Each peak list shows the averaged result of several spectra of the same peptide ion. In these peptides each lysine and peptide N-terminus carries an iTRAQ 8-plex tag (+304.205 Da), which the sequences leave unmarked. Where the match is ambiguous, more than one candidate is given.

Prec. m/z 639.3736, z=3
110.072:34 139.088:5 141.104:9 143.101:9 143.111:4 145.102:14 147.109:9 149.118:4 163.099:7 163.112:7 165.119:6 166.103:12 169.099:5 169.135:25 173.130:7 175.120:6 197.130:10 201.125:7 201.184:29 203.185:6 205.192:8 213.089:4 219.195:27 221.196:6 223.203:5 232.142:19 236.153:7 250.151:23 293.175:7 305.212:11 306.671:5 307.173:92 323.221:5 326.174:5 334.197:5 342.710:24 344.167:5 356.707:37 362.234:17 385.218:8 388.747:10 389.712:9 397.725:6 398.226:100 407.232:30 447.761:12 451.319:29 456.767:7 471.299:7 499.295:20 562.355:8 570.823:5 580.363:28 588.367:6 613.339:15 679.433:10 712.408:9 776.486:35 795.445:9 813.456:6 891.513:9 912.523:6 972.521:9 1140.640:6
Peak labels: 110.072 [immonium H]; 169.135 [internal PV-CO]; 173.130 [internal VT-CO]; 197.130 [internal PV]; 201.125 [internal VT]; 213.089 [internal DP]; 250.151 [b2^2+]; 305.212 [whole tag]; 307.173 [b3^2+]; 326.174 [internal IDP]; 356.707 [b4^2+]; 362.234 [b1]; 388.747 [y4^2+]; 398.226 [b5-H2O^2+]; 407.232 [b5^2+]; 447.761 [b6-H2O^2+]; 451.319 [y1]; 456.767 [b6^2+]; 471.299 [a2]; 499.295 [b2]; 562.355 [y2-H2O]; 570.823 [b8^2+]; 580.363 [y2]; 613.339 [b3]; 679.433 [y3]; 712.408 [b4]; 776.486 [y4]; 795.445 [b5-H2O]; 813.456 [b5]; 891.513 [y5]; 912.523 [b6]; 1140.640 [b8]
Possible sequences: {"GHNVTVIDPVEK": 0.99}
Mods: only the fixed ones; Molecular formula: C71[13C]14H142N22[15N]2O25; Share of listed intensity explained: 68%; Cleavages seen: 11 of 11; Protein match: Bifunctional aspartokinase/homoserine dehydrogenase 1 (thrA, P00561); Location: 142-153

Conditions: Biological source: Escherichia coli. These are HCD spectra.